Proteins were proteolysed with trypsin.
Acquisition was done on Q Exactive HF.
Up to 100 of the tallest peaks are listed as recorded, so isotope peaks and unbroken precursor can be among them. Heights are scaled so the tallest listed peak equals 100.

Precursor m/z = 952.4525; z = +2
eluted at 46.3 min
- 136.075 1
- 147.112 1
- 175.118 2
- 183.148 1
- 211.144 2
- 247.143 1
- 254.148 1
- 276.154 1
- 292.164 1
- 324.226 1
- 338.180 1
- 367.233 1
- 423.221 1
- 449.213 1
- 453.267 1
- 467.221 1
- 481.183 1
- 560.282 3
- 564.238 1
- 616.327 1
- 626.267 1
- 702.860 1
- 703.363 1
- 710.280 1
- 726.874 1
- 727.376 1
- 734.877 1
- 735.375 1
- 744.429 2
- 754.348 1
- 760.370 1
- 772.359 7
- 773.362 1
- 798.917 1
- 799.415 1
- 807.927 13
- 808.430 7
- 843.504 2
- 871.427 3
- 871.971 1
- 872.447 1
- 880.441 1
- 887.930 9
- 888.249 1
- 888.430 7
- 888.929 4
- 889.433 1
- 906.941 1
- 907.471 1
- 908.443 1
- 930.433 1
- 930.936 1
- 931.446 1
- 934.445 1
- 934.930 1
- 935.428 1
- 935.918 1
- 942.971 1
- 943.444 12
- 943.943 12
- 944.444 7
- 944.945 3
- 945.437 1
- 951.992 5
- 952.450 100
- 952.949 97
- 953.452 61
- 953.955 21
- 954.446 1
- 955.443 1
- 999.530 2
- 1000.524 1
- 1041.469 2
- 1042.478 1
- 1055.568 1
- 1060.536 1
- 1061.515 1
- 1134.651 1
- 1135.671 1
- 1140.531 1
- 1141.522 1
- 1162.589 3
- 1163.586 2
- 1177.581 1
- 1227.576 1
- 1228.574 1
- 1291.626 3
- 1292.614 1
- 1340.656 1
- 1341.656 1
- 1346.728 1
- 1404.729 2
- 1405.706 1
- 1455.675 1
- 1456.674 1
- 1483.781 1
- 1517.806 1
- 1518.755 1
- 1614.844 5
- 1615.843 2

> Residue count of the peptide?
It has 16 residues.

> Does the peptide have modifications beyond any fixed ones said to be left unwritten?
Yes. Modification entry: carbamidomethylation on C14.

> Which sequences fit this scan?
{"EYRDLSVSGAVTQC(cam)YR": "99%"}

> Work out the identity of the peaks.
952.45 precursor(2+), 952.95 precursor(2+) M+1, 953.45 precursor(2+) M+2, 953.96 precursor(2+) M+3, 943.94 precursor-H2O(2+) M+1, 943.44 precursor-H2O(2+), 887.93 y15(2+), 944.44 precursor-H2O(2+) M+2, 888.43 y15(2+) M+1, 888.93 y15(2+) M+2, 944.95 precursor-H2O(2+) M+3, 175.12 y1, 1041.47 y9, 564.24 b4, 1341.66 y12 M+1, 889.43 y15(2+) M+3, 449.21 b3, 1455.68 y13, 136.08 immonium Y, 1340.66 y12, 1042.48 y9 M+1, 1177.58 b11, 467.22 b8-NH3(2+), 1228.57 y11 M+1, 481.18 y3-NH3, 1227.58 y11, 1456.67 y13 M+1, 1140.53 y10, 626.27 y4, 338.18 y2, 710.28 y5-NH3

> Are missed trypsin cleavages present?
No cut occurred after R3, so the count is 1.

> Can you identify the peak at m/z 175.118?
Assignment for m/z 175.118: y1, i.e. the last residue (R), charge 1+.

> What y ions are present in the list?
y1, y2, y4, y9, y10, y11, y12, y13 and y15.